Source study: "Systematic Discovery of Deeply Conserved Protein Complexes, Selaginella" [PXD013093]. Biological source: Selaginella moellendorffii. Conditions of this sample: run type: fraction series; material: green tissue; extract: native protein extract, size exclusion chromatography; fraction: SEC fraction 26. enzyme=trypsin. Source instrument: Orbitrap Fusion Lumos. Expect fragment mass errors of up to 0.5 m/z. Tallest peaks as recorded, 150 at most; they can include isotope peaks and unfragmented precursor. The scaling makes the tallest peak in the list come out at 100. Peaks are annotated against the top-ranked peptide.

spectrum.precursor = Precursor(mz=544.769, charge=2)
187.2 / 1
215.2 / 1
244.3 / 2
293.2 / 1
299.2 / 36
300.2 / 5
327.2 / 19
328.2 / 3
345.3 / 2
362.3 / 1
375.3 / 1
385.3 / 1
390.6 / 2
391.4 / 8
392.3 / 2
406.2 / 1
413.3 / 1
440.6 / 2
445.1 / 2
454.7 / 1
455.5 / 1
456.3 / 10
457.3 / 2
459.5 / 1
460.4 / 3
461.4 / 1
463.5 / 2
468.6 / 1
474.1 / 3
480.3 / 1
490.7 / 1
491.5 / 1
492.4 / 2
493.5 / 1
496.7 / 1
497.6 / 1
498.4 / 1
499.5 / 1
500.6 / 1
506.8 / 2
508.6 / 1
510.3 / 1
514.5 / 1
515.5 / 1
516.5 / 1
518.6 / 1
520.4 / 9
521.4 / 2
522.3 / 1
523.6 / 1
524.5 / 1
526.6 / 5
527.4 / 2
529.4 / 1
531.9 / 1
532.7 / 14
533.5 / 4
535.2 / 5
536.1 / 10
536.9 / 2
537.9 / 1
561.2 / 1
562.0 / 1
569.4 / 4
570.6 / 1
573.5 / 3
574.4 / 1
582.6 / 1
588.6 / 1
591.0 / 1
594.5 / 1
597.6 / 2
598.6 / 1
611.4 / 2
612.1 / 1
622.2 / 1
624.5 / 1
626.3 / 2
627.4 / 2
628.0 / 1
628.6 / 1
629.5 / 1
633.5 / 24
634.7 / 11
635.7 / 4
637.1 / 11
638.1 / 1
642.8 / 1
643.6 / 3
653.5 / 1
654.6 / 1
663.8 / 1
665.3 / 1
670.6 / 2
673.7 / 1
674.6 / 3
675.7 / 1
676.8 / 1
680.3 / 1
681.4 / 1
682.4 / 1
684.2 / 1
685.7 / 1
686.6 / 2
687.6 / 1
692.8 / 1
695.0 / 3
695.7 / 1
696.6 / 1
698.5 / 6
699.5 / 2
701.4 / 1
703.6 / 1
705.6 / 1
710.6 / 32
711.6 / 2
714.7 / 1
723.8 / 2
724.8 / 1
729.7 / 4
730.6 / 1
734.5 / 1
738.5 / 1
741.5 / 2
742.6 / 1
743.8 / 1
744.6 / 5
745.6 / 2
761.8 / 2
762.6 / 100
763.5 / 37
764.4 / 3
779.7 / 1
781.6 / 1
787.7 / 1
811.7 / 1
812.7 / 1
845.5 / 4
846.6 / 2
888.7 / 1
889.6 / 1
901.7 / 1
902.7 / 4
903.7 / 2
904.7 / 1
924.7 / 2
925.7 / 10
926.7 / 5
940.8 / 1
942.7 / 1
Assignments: y2 244.3, y3 391.4, y4 520.4, y5 633.5, y6 762.6, y7 925.7, b2 327.2, b3 456.3, b4 569.4, b5 698.5, b6 845.5, y6-18 744.6, a2 299.2, prec-18(2+) 536.1, y3 isotope 392.3, b3 isotope 457.3, y4 isotope 521.4, y5 isotope 634.7, b5 isotope 699.5, y6-18 isotope 745.6, y6 isotope 763.5, b6 isotope 846.6, y7 isotope 926.7
Candidates, best first:
* YYELEFPK: 99%
Chemical formula: C54H73N9O15
Monoisotopic mass: 1087.5226 Da
Matched intensity: 58%
Bond coverage: 6 of 7
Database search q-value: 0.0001
Precursor neutral mass: 1087.523 Da
Order not shown by the fragments: P7-K8